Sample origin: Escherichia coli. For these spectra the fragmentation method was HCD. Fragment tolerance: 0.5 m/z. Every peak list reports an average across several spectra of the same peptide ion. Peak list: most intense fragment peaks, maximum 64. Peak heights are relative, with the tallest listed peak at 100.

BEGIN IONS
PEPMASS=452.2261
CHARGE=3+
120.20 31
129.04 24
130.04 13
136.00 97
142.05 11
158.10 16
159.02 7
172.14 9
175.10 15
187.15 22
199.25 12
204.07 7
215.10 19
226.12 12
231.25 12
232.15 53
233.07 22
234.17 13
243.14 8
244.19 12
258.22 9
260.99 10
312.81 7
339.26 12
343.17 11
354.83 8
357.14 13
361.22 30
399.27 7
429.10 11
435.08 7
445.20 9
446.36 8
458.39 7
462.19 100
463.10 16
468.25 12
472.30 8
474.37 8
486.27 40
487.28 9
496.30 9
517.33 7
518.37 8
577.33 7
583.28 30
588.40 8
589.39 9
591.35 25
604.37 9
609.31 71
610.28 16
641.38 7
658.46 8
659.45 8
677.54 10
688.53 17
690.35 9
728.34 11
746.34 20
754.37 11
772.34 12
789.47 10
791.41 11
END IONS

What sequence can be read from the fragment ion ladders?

The precursor sits at m/z 452.2261 with charge 3+, so the neutral mass is 1353.656 Da.

y series from the C-terminal end, starting value H2O + H+ (19.018):
y1 175.10: +156.08 = R
y2 232.15: +57.05 = G
y3 361.22: +129.07 = E
y4 462.19: +100.97 = T
y5 609.31: +147.12 = F
y6 772.34: +163.03 = Y
MH+ exceeds the last y ion by 582.32, corresponding to residues not identified by this step

b series | from N-terminus | start H+ (1.007):
b2 244.19: +243.18 = a gap that fits D + K/Q, or E + N, or G + W, or R + S (order open)
b3 357.14: +112.95 = L/I
b4 486.27: +129.13 = E
b5 583.28: +97.01 = P
b6 746.34: +163.06 = Y

The steps fix <243.18>LEPYFTEGR, where a mass stands for residues that they leave open. L stands for leucine or isoleucine, which have the same mass.

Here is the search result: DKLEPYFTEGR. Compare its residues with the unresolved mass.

Gap 243.18 -> DK (243.122)
Its calculated mass is 1353.656 Da, and the precursor gives 1353.656.

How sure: confident
Fragment matches:
175.10: y1
232.15: y2
361.22: y3
462.19: y4
609.31: y5
772.34: y6
435.08: y7^2+
244.19: b2
357.14: b3
486.27: b4
583.28: b5
746.34: b6
158.10: y1-NH3
215.10: y2-NH3
343.17: y3-H2O
445.20: y4-NH3
226.12: b2-H2O
468.25: b4-H2O
728.34: b6-H2O
120.20: Imm-F
136.00: Imm-Y
463.10: y4 isotope
487.28: b4 isotope
610.28: y5 isotope